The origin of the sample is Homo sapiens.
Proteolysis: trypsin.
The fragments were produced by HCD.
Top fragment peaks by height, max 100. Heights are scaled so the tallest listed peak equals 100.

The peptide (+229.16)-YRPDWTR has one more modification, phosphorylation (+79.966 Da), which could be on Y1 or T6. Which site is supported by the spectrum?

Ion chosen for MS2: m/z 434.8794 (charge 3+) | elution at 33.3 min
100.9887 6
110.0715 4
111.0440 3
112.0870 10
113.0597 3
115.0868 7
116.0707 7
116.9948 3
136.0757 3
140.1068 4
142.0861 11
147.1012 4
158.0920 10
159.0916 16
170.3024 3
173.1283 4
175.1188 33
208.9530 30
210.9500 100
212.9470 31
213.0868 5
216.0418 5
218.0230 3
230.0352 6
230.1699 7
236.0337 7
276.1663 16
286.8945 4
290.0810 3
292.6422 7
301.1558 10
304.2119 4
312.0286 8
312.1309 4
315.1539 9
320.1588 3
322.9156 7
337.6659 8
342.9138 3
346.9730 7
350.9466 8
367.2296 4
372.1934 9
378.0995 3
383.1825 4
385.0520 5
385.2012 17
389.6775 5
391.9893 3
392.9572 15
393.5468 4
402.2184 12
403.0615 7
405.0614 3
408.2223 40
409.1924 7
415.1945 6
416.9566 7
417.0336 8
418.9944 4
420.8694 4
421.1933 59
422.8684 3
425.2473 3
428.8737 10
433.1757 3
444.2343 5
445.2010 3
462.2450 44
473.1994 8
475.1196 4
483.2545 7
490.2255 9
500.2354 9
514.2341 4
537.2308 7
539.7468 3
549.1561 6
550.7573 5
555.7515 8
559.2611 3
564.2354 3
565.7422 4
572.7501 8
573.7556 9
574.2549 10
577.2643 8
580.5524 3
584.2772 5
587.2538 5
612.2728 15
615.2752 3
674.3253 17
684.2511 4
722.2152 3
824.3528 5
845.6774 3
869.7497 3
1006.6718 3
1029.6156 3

Y1 accounts for b4++ at 421.1933, y3+ at 462.2450 and y5+ at 674.3253, which T6 cannot do. Modification site Y1, peptide (+229.16)-Y(+79.97)RPDWTR.

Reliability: 0.99
Peak identities:
112.0870 → R-NH3 immonium
136.0757 → Y immonium
158.0920 → y1-NH3+
159.0916 → W immonium
175.1188 → y1+
216.0418 → Y(ph) immonium
230.1699 → cleaved tag
276.1663 → y2+
315.1539 → b2++
337.6659 → y5++
402.2184 → precursor-H3PO4+++
421.1933 → b4++
428.8737 → precursor-H2O+++
444.2343 → y3-H2O+
445.2010 → a1+
462.2450 → y3+
473.1994 → b1+
514.2341 → b5++
555.7515 → b6-H2O++
559.2611 → y4-H2O+
612.2728 → b2-NH3+
674.3253 → y5+
824.3528 → b4-NH3+